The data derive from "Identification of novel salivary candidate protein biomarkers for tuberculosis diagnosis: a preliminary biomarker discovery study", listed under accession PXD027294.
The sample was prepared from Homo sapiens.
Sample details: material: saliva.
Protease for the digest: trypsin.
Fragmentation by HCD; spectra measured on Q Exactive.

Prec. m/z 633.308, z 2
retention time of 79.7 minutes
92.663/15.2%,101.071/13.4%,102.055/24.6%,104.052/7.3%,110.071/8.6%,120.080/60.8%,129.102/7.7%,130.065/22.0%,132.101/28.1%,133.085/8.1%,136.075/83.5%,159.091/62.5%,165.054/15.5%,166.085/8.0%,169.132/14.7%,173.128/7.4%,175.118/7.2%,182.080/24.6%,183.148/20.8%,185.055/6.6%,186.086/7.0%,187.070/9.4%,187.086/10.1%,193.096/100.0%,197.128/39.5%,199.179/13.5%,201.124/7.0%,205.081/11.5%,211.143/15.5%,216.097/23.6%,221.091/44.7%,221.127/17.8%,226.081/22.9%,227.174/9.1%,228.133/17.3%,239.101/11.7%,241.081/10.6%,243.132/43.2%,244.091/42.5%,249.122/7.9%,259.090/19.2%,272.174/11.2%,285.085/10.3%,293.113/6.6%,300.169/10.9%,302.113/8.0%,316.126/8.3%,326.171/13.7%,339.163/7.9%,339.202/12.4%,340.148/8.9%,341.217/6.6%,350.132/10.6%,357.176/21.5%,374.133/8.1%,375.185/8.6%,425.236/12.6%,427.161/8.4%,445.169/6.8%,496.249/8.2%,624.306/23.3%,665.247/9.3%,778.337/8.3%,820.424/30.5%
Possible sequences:
1. GYEEWLLNEI 0.98
PTMs: none
Chemical formula: C59H84N12O19
Cleavages seen: 6 of 9
Specificity: one end was not made by the enzyme
Order taken from the database: G1-Y2, E4-W5, N8-E9
Peak annotations: immonium E at 102.055 | y1 at 132.101 | immonium Y at 136.075 | immonium W at 159.091 | a2 at 193.096 | b2 at 221.091 | y2-H2O at 243.132 | internal-LLN at 341.217 | b3 at 350.132 | y3-H2O at 357.176 | y3 at 375.185 | internal-EEW-H2O at 427.161 | internal-EEW at 445.169 | b5 at 665.247 | b6 at 778.337